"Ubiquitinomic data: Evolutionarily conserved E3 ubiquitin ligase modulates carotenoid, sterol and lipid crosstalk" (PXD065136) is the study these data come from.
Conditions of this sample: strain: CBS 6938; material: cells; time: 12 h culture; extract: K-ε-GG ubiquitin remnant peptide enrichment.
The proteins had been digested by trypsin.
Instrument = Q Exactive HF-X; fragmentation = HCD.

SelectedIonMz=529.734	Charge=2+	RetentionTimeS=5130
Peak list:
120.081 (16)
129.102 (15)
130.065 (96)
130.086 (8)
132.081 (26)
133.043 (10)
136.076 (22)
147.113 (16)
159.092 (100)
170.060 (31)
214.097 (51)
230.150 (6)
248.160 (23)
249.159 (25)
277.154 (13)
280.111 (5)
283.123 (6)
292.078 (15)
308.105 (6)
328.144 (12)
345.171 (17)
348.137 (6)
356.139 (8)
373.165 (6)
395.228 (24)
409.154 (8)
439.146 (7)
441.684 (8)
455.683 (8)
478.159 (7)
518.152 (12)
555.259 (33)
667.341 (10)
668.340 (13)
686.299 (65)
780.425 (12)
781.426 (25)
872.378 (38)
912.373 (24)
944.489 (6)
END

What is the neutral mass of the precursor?
M = (m/z − 1.00728) × 2 = 1057.453 Da.

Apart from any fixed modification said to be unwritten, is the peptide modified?
Yes, specifically carbamidomethylation on C4.

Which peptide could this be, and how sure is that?
WWMC[Carbamidomethyl]FTK (very high, 99%)

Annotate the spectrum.
immonium F (120.081), y1-H2O (129.102), y1-NH3 (130.086), immonium C(cam) (133.043), y1 (147.113), immonium W (159.092), y2-H2O (230.150), y2 (248.160), internal-C[Carbamidomethyl]F-CO (280.111), internal-MC[Carbamidomethyl] (292.078), internal-C[Carbamidomethyl]F (308.105), a2 (345.171), b2 (373.165), y3 (395.228), internal-C[Carbamidomethyl]FT (409.154), internal-MC[Carbamidomethyl]F (439.146), internal-WMC[Carbamidomethyl] (478.159), y4 (555.259), y5 (686.299), y6 (872.378)

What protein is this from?
Actin-related protein 2/3 complex subunit 3 (A0A0F7SF40), residues 169 to 175.

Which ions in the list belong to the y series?
y1, y2, y3, y4, y5 and y6.

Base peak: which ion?
The ion immonium W accounts for m/z 159.092: the immonium ion of tryptophan.

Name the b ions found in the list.
b2.